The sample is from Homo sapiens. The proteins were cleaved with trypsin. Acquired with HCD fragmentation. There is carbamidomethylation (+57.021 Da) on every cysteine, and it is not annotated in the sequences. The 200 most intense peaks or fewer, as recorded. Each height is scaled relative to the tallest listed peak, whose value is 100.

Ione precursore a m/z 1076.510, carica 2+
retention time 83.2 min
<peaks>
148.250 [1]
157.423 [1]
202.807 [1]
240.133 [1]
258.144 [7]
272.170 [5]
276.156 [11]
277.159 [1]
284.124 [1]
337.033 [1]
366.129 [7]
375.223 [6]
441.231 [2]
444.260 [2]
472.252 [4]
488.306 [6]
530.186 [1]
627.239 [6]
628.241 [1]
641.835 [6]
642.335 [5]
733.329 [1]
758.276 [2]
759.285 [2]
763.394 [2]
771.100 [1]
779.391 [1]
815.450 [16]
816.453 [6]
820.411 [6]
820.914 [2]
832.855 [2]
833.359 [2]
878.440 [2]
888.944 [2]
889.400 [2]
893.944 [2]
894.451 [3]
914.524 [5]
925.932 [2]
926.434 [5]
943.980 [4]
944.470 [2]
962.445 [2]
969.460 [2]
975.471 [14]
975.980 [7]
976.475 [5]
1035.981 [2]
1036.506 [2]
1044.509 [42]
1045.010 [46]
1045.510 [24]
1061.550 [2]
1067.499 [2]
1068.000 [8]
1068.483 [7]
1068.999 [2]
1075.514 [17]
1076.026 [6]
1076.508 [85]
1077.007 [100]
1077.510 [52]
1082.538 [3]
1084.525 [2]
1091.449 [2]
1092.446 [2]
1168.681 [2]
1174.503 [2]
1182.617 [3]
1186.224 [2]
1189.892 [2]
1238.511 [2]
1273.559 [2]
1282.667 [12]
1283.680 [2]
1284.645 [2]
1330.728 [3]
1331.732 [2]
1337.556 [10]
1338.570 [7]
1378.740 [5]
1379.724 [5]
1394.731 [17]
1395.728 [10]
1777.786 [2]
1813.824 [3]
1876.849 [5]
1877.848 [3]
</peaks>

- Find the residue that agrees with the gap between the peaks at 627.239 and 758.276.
  The step is 131.037; methionine (M) has residue mass 131.040 and matches it.

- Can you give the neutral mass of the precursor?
  2151.005 Da. Working: subtract the proton mass 1.00728 from the m/z, then multiply by 2.

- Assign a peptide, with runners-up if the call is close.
  SDYFNMPVHM[+15.9949]VPTELVEK
Confidence: secure

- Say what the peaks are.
  276.156 [y2], 375.223 [y3], 488.306 [y4], 815.450 [y7], 914.524 [y8], 1061.550 [y9], 1394.731 [y12], 763.394 [y13++], 820.411 [y14++], 893.944 [y15++], 975.471 [y16++], 366.129 [b3], 627.239 [b5], 758.276 [b6], 1091.449 [b9], 1238.511 [b10], 1337.556 [b11], 832.855 [b14++], 1777.786 [b15], 889.400 [b15++], 1876.849 [b16], 258.144 [y2-H2O], 1044.509 [y9-NH3], 1330.728 [y12-CH4SO], 1273.559 [b11-CH4SO], 1067.499 [precursor-H2O++], 1068.000 [precursor-NH3++], 1076.508 [precursor++], 441.231 [int. PTEL], 277.159 [y2 isotope], 628.241 [b5 isotope], 759.285 [b6 isotope], 816.453 [y7 isotope], 820.914 [y14++ isotope], 833.359 [b14++ isotope], 894.451 [y15++ isotope], 975.980 [y16++ isotope], 976.475 [y16++ 2nd isotope], 1045.510 [y9-NH3 isotope], 1077.007 [precursor++ isotope], 1077.510 [precursor++ 2nd isotope], 1092.446 [b9 isotope], 1331.732 [y12-CH4SO isotope], 1338.570 [b11 isotope], 1395.728 [y12 isotope], 1877.848 [b16 isotope]

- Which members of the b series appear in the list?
  b3, b5, b6, b9, b10, b11, b14, b15 and b16.

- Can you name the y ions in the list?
  y2, y3, y4, y7, y8, y9, y12, y13, y14, y15 and y16.

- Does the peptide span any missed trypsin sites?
  It has none.

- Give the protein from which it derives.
  Lysine-specific demethylase 5A (KDM5A, P29375), residues 375 to 392 (not unique: other genes encoding it, 2).